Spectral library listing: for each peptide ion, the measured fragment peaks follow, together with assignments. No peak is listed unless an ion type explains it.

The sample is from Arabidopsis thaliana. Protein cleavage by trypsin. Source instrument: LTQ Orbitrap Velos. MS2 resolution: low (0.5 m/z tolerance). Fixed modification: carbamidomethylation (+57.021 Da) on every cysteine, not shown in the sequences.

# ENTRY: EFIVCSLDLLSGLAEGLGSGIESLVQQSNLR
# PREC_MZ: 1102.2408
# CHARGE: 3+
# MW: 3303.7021
m/z	RelativeIntensity	Annotation
1817.98	966	b17
1518.93	283	b14
1487.85	441	y14
1343.79	437	y12
1222.38	302	b24-H2O++
1190.57	673	b10
1173.87	448	y10
1077.52	350	b9
1066.65	412	b21++
1044.70	214	y9
964.40	108	b8
957.53	78	y8
929.85	886	y18++
844.65	340	y7
829.54	457	y16++
745.44	999	y6
617.45	272	y5
$$$$
Assignment confidence: very strong, 99%

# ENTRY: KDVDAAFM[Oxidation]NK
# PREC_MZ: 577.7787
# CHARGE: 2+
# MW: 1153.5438
m/z	RelativeIntensity	Annotation
1026.51	709	y9
1009.61	90	y9-NH3
911.53	337	y8
812.46	246	y7
747.56	119	b7
729.46	44	b7-H2O
697.47	513	y6
626.42	235	y5
600.45	118	b6
569.20	999	precursor-H2O++
555.49	247	y4
529.46	90	b5
458.34	304	b4
440.25	64	b4-H2O
408.33	76	y3
343.40	80	b3
325.40	39	b3-H2O
261.30	31	y2
226.28	64	b2-H2O
$$$$
Assignment confidence: very strong, 98%

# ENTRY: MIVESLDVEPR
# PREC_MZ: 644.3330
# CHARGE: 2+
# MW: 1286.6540
m/z	RelativeIntensity	Annotation
1043.58	649	y9
1025.73	40	y9-H2O
1016.54	235	b9
998.51	82	b9-H2O
944.56	322	y8
887.47	279	b8
869.64	122	b8-H2O
815.56	373	y7
788.55	137	b7
770.49	66	b7-H2O
728.55	180	y6
673.55	105	b6
635.59	999	precursor-H2O++
615.50	318	y5
522.43	177	y9++
500.39	145	y4
473.36	95	b4
401.47	246	y3
344.34	95	b3
272.32	218	y2
245.09	96	b2
217.17	102	a2
$$$$
Assignment confidence: very strong, 99%